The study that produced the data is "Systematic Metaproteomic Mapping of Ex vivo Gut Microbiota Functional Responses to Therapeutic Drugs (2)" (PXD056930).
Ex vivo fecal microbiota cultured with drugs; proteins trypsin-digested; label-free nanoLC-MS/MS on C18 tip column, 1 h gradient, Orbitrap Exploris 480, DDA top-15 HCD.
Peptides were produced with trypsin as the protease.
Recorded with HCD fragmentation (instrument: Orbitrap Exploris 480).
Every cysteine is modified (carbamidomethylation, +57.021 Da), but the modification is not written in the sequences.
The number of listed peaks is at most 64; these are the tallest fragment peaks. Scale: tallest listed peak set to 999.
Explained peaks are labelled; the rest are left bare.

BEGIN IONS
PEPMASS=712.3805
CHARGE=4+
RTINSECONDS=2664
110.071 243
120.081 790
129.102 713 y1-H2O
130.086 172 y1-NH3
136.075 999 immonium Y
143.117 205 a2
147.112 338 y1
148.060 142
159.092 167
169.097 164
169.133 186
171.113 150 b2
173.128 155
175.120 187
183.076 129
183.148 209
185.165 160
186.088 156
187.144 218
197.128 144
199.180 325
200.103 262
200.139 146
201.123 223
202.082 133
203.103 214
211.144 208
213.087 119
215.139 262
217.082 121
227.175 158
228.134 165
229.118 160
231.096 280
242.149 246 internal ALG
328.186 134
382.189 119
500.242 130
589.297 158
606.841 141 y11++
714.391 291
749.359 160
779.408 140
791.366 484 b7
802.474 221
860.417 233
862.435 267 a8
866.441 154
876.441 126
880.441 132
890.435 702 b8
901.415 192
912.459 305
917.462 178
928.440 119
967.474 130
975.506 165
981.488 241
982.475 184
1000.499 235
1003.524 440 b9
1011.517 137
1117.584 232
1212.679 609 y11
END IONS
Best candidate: GLREDGYVLINSSETPEALGLEDLKK
Estimated confidence: probable
Could also be: none close
Modified residues: none
Chemical formula: C124H204N32O44
Calculated monoisotopic mass: 2845.4709 Da
Error: +7.7 ppm
Measured neutral mass: 2845.493 Da